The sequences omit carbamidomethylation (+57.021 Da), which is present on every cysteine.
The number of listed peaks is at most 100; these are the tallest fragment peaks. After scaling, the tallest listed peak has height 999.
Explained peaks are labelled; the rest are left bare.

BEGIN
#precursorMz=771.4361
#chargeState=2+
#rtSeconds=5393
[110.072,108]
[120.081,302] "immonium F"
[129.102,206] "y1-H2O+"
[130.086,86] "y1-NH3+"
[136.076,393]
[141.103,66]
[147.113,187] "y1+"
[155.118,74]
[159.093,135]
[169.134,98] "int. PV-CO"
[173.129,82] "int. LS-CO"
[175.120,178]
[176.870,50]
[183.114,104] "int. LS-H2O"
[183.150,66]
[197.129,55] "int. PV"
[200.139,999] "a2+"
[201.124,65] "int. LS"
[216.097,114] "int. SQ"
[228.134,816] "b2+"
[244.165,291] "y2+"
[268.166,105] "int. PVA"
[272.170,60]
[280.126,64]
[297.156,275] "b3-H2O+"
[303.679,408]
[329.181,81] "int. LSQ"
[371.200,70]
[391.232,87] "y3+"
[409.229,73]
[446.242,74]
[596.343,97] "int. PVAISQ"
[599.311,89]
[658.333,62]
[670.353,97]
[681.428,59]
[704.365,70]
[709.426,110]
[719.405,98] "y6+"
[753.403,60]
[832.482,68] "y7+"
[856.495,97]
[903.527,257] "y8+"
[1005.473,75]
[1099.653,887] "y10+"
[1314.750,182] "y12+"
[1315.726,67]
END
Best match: NLSQPVAISQLFPK (0.99)
Elemental formula: C71H116N18O20
Mass error: -2.4 ppm
Bonds covered: 8 of 13
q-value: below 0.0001
Protein match: Carbonic anhydrase (IGS65_000765, A0AAX1K3I0)
Position in protein: 182-195
Species: Streptococcus mutans
Measured neutral mass: 1540.858 Da

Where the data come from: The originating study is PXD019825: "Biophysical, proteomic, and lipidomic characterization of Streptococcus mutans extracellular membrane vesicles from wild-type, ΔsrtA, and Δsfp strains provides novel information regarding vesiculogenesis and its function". Source organism: Streptococcus mutans serotype C. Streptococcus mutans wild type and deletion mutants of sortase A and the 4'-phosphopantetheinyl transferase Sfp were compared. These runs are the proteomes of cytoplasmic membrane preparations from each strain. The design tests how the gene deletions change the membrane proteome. Recorded for this sample: material: cytoplasmic membrane; medium: Terleckyj defined medium; genotype: wild type. For digestion, trypsin was used. Tandem mass spectra were obtained on Q Exactive HF.